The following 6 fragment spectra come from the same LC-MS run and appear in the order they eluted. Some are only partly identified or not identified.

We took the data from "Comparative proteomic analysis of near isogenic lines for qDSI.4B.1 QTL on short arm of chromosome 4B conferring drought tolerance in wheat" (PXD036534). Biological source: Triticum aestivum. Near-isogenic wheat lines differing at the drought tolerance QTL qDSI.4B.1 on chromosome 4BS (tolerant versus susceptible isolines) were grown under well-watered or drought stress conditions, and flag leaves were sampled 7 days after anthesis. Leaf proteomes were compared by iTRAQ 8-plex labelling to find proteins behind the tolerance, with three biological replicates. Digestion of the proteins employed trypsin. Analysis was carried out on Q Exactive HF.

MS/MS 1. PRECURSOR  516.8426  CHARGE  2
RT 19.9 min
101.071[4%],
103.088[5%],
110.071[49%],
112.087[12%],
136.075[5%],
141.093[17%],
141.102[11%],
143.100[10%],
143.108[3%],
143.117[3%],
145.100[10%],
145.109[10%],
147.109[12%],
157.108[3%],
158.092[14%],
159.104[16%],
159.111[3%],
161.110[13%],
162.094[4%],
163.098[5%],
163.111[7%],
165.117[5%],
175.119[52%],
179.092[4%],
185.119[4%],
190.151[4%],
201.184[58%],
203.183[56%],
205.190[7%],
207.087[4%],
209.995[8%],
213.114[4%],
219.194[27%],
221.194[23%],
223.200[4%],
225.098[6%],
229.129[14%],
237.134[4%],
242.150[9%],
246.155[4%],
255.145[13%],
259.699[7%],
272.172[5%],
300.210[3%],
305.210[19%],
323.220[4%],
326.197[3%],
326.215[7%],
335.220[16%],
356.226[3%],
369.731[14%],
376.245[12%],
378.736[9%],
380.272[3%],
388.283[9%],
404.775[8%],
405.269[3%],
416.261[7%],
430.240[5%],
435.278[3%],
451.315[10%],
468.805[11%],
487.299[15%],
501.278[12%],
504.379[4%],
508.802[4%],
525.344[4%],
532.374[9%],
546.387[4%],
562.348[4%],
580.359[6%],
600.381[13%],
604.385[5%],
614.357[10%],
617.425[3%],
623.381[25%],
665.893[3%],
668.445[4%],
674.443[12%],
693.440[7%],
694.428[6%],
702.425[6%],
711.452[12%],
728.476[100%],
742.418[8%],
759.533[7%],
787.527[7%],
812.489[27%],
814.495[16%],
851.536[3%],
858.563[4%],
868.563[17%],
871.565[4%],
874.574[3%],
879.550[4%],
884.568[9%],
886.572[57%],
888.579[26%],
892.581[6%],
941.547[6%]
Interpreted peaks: {"175.119": "y1+", "246.155": "y2+", "416.261": "y4+", "487.299": "y5+", "600.381": "y6+", "546.387": "b2+", "617.425": "b3+", "674.443": "b4+", "787.527": "b5+", "858.563": "b6+", "157.108": "y1-H2O+", "158.092": "y1-NH3+", "229.129": "y2-NH3+", "759.533": "a5+", "112.087": "imm. R-NH3", "305.210": "intact tag"}
Peptide: (+304.21)-KLAGLAR (confidence 0.55); alternatively K(+304.21)LAGLAR (confidence 0.30)
Observed mass: 1031.671 Da

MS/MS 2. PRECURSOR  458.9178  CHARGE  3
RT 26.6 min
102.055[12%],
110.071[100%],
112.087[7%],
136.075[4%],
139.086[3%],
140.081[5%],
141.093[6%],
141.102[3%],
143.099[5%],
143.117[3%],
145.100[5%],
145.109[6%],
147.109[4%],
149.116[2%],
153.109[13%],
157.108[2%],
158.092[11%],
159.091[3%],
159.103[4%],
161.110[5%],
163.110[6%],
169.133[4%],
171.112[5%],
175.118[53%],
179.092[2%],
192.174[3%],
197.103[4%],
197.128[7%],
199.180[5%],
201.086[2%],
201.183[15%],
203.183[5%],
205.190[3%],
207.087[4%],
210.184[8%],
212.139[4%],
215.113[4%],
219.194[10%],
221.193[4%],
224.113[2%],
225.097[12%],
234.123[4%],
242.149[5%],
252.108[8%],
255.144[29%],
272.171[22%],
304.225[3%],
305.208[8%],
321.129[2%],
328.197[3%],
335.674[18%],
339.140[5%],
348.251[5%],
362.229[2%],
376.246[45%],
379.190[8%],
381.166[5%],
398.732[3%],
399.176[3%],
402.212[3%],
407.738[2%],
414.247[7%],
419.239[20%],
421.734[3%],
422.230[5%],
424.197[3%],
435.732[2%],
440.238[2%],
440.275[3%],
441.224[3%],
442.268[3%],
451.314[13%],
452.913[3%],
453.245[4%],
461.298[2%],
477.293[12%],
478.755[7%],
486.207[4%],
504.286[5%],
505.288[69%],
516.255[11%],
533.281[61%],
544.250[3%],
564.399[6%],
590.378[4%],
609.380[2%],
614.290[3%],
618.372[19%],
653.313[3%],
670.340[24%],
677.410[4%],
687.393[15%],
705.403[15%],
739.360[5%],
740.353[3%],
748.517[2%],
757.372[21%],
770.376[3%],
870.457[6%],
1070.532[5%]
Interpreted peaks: {"175.118": "y1+", "272.171": "y2+", "419.239": "y3+", "533.281": "y4+", "670.340": "y5+", "335.674": "y5++", "757.372": "y6+", "379.190": "y6++", "870.457": "y7+", "435.732": "y7++", "376.246": "b1+", "505.288": "b2+", "618.372": "b3+", "705.403": "b4+", "421.734": "b5++", "478.755": "b6++", "157.108": "y1-H2O+", "158.092": "y1-NH3+", "255.144": "y2-NH3+", "402.212": "y3-NH3+", "516.255": "y4-NH3+", "653.313": "y5-NH3+", "739.360": "y6-H2O+", "687.393": "b4-H2O+", "348.251": "a1+", "477.293": "a2+", "590.378": "a3+", "677.410": "a4+", "452.913": "parent-H2O+++", "453.245": "parent-NH3+++", "197.103": "internal-SH-CO", "207.087": "internal-SH-H2O", "224.113": "internal-HN-CO", "225.097": "internal-SH", "252.108": "internal-HN", "321.129": "internal-SHN-H2O", "339.140": "internal-SHN", "399.176": "internal-HNF", "486.207": "internal-SHNF", "102.055": "imm. E", "110.071": "imm. H", "112.087": "imm. R-NH3"}
Peptide: (+304.21)-AELSHNFPR (confidence 0.99)
Modified residues: an iTRAQ 8-plex tag on the N-terminus
Theoretical neutral mass: 1373.7359 Da
Mass error: -3.1 ppm
Cleavages seen: 8 of 8
Observed mass: 1373.732 Da

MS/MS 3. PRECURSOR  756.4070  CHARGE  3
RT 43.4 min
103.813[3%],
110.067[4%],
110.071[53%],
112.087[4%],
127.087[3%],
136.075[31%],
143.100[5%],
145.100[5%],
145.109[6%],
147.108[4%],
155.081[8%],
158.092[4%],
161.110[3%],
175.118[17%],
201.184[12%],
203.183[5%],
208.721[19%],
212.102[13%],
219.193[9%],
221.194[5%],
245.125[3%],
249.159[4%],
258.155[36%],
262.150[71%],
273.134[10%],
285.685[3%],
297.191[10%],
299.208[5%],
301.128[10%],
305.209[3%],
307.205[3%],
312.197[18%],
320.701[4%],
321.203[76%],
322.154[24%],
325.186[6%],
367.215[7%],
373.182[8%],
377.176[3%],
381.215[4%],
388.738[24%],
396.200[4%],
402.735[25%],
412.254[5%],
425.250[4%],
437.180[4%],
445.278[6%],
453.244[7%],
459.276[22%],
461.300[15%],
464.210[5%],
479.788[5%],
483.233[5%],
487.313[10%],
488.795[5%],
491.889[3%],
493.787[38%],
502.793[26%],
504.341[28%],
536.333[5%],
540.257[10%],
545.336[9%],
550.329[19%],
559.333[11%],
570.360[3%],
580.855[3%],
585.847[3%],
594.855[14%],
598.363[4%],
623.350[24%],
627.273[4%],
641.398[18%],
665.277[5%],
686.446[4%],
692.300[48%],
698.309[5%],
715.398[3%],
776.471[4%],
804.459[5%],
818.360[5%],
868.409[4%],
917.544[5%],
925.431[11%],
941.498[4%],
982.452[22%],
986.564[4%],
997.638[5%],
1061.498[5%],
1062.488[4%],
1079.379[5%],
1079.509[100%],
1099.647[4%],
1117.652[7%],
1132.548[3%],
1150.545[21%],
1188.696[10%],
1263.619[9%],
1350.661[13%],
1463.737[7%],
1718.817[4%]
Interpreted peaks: {"175.118": "y1+", "262.150": "y2+", "377.176": "y3+", "464.210": "y4+", "627.273": "y5+", "698.309": "y6+", "868.409": "y8+", "925.431": "y9+", "982.452": "y10+", "1079.509": "y11+", "540.257": "y11++", "1150.545": "y12+", "1263.619": "y13+", "1350.661": "y14+", "1463.737": "y15+", "504.341": "b2+", "641.398": "b3+", "321.203": "b3++", "804.459": "b4+", "402.735": "b4++", "917.544": "b5+", "459.276": "b5++", "502.793": "b6++", "1117.652": "b7+", "559.333": "b7++", "1188.696": "b8+", "594.855": "b8++", "158.092": "y1-NH3+", "245.125": "y2-NH3+", "1061.498": "y11-H2O+", "1062.488": "y11-NH3+", "487.313": "b2-NH3+", "312.197": "b3-H2O++", "986.564": "b6-H2O+", "493.787": "b6-H2O++", "1099.647": "b7-H2O+", "550.329": "b7-H2O++", "585.847": "b8-H2O++", "776.471": "a4+", "127.087": "internal-PG-CO", "155.081": "internal-PG", "212.102": "internal-PGG", "273.134": "internal-HY-CO", "301.128": "internal-HY", "325.186": "internal-PGGL", "453.244": "internal-PGGLGA", "570.360": "internal-K(+304.21)H", "110.071": "imm. H", "112.087": "imm. R-NH3", "136.075": "imm. Y", "305.209": "intact tag"}
Peptide: AK(+304.21)HYLSLAPGGLGAYSDSR (confidence 0.99)
Modified residues: an iTRAQ 8-plex tag on K2
Theoretical neutral mass: 2266.2013 Da
Mass error: -0.9 ppm
Cleavages seen: 16 of 18
Observed mass: 2266.199 Da

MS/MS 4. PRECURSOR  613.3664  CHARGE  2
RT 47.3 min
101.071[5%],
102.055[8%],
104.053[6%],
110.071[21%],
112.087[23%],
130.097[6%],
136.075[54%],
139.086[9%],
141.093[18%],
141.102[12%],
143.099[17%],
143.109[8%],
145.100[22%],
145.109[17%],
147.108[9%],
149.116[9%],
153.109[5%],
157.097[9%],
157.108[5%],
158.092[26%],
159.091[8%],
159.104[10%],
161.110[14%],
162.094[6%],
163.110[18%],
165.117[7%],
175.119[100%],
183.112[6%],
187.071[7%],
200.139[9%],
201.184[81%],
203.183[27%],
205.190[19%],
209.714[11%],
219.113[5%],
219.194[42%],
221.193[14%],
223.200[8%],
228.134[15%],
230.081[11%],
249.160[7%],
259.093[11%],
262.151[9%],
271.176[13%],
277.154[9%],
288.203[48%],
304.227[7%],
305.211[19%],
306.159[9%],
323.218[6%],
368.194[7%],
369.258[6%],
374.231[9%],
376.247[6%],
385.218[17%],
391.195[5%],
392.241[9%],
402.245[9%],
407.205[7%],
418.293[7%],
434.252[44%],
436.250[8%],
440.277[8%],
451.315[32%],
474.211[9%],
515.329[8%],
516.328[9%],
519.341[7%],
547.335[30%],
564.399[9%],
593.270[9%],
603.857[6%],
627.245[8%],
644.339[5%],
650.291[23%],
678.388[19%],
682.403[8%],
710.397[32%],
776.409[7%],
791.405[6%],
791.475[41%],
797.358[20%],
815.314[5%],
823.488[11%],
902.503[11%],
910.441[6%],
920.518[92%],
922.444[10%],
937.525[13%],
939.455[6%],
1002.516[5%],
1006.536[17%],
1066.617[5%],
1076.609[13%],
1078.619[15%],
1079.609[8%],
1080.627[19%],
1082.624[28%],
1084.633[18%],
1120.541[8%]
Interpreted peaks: {"175.119": "y1+", "288.203": "y2+", "402.245": "y3+", "515.329": "y4+", "678.388": "y5+", "791.475": "y6+", "434.252": "b1+", "547.335": "b2+", "710.397": "b3+", "823.488": "b4+", "937.525": "b5+", "157.108": "y1-H2O+", "158.092": "y1-NH3+", "271.176": "y2-NH3+", "385.218": "y3-NH3+", "519.341": "a2+", "682.403": "a3+", "603.857": "parent-H2O++", "391.195": "internal-YLN", "102.055": "imm. E", "112.087": "imm. R-NH3", "136.075": "imm. Y", "305.211": "intact tag", "516.328": "y4+ isotope"}
Peptide: (+304.21)-ELYLNLR with an M+1 precursor (confidence 0.99)
Modified residues: an iTRAQ 8-plex tag on the N-terminus
Theoretical neutral mass: 1223.7181 Da
Cleavages seen: 6 of 6
Observed mass: 1224.718 Da (M+1 peak)

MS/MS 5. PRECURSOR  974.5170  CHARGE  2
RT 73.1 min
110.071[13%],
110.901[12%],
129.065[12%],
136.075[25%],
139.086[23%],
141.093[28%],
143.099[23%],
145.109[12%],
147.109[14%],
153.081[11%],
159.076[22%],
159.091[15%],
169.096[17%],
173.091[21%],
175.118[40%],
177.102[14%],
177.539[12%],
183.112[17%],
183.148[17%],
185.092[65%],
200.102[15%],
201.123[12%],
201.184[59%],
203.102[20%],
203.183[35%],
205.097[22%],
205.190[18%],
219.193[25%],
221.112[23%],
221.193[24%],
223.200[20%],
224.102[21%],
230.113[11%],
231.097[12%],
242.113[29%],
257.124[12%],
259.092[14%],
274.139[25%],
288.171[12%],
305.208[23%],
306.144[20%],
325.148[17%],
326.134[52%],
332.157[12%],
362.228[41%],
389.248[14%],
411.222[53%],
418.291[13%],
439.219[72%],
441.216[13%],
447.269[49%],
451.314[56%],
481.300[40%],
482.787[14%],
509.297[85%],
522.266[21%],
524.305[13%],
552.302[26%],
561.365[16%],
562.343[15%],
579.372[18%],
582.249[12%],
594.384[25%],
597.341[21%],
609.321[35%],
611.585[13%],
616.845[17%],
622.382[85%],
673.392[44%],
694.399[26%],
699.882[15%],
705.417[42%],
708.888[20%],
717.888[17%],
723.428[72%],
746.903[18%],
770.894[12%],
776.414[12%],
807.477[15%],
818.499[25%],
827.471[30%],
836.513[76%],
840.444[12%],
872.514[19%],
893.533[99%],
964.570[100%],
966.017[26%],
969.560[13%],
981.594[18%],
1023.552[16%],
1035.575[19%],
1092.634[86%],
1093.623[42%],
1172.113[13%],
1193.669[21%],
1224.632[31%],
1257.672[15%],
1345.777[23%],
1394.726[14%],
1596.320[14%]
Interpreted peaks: {"221.112": "y2+", "439.219": "y4+", "362.228": "b1+", "509.297": "b2+", "622.382": "b3+", "723.428": "b4+", "836.513": "b5+", "893.533": "b6+", "964.570": "b7+", "1092.634": "b8+", "1193.669": "b9+", "203.102": "y2-H2O+", "274.139": "y3-H2O+", "705.417": "b4-H2O+", "818.499": "b5-H2O+", "481.300": "a2+", "594.384": "a3+", "257.124": "internal-GAQ", "306.144": "internal-TGF", "305.208": "intact tag"}
Peptide: (+304.21)-GFLTLGAQTGTTGFATT (confidence 0.99)
Modified residues: an iTRAQ 8-plex tag on the N-terminus
Theoretical neutral mass: 1947.0256 Da
Mass error: -3.2 ppm
Cleavages seen: 11 of 16
Observed mass: 1947.019 Da

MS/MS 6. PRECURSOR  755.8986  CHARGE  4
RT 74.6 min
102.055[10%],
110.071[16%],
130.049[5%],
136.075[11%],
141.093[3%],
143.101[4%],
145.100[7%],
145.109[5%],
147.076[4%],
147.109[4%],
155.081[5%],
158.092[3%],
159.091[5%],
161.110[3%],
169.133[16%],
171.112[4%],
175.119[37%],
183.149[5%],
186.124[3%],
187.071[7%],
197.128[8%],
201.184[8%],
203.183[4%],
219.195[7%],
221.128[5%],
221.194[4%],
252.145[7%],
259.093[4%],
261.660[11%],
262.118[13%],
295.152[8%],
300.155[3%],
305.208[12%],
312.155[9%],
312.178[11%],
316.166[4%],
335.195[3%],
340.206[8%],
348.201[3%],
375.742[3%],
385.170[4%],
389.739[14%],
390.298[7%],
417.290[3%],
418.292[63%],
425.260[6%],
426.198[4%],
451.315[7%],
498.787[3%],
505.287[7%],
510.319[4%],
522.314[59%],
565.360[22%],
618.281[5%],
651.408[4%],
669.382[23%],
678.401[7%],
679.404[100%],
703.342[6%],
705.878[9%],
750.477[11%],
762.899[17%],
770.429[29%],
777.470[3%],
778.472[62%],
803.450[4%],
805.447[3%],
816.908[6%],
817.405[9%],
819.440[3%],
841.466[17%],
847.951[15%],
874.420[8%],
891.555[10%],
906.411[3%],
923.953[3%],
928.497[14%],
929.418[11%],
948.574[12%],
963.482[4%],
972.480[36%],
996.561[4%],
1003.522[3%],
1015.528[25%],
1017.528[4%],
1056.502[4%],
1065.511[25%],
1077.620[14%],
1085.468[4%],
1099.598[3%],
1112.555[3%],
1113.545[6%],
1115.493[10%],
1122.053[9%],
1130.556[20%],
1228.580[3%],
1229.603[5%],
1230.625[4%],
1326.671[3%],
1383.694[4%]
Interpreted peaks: {"175.119": "y1+", "312.178": "y2+", "425.260": "y3+", "522.314": "y4+", "261.660": "y4++", "669.382": "y5+", "335.195": "y5++", "770.429": "y6+", "841.466": "y7+", "928.497": "y8+", "1015.528": "y9+", "1130.556": "y10+", "1326.671": "y12+", "1383.694": "y13+", "874.420": "y16++", "923.953": "y17++", "972.480": "y18++", "1065.511": "y20++", "1122.053": "y21++", "418.292": "b1+", "565.360": "b2+", "679.404": "b3+", "778.472": "b4+", "891.555": "b5+", "948.574": "b6+", "1077.620": "b7+", "158.092": "y1-NH3+", "295.152": "y2-NH3+", "505.287": "y4-NH3+", "963.482": "y18-H2O++", "1056.502": "y20-H2O++", "390.298": "a1+", "651.408": "a3+", "750.477": "a4+", "155.081": "internal-GP", "169.133": "internal-PV-CO", "171.112": "internal-LG", "187.071": "internal-GE", "197.128": "internal-PV", "262.118": "internal-FN", "300.155": "internal-LGE", "312.155": "internal-PVD", "348.201": "internal-PIH", "618.281": "internal-PVD(+21.98)NLG", "102.055": "imm. E", "110.071": "imm. H"}
Peptide: (+304.21)-IFNVLGEPVDNLGPVDSSATFPIHR, carrying a sodium ion in place of a proton (+21.982 Da) at an undetermined site (confidence 0.90)
Observed mass: 3019.565 Da